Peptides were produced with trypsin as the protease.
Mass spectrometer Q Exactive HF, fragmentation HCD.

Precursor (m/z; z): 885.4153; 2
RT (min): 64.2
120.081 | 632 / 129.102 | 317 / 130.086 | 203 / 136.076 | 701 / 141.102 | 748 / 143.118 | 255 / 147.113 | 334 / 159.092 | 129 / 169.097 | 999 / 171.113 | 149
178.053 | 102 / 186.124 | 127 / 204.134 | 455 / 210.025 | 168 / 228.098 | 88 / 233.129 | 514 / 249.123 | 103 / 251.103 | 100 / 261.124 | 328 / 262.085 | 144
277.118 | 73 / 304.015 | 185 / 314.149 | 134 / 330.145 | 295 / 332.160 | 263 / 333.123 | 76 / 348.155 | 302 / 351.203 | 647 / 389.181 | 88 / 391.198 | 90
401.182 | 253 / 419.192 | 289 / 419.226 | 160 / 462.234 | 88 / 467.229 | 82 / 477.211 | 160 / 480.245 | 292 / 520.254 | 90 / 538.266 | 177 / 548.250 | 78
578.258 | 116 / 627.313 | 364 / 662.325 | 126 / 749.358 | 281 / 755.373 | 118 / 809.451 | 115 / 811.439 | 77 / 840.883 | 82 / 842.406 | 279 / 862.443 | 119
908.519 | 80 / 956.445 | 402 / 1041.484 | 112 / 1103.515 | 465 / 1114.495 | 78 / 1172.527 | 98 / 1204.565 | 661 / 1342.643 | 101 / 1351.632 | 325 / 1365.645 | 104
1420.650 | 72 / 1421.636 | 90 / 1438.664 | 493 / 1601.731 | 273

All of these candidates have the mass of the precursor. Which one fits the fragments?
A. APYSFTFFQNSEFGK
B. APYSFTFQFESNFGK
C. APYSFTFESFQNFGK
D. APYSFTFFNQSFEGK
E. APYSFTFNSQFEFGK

The peptide is APYSFTFNSQFEFGK (E). Per candidate, the matched b and y ions number 13 for A, 12 for B, 12 for C, 12 for D and 16 for E.

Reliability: 0.99
Fragment annotation:
147.113: y1
204.134: y2
351.203: y3
480.245: y4
627.313: y5
755.373: y6
842.406: y7
956.445: y8
1103.515: y9
1204.565: y10
1351.632: y11
1438.664: y12
1601.731: y13
169.097: b2
332.160: b3
419.192: b4
129.102: y1-H2O
130.086: y1-NH3
186.124: y2-H2O
462.234: y4-H2O
1420.650: y12-H2O
1421.636: y12-NH3
840.883: y14-H2O 2+
314.149: b3-H2O
401.182: b4-H2O
548.250: b5-H2O
141.102: a2
391.198: a4
233.129: internal-PY-CO
249.123: internal-FT
251.103: internal-YS
261.124: internal-PY
277.118: internal-FE
330.145: internal-PYS-H2O
348.155: internal-PYS
477.211: internal-FNSQ
120.081: imm(F)
136.076: imm(Y)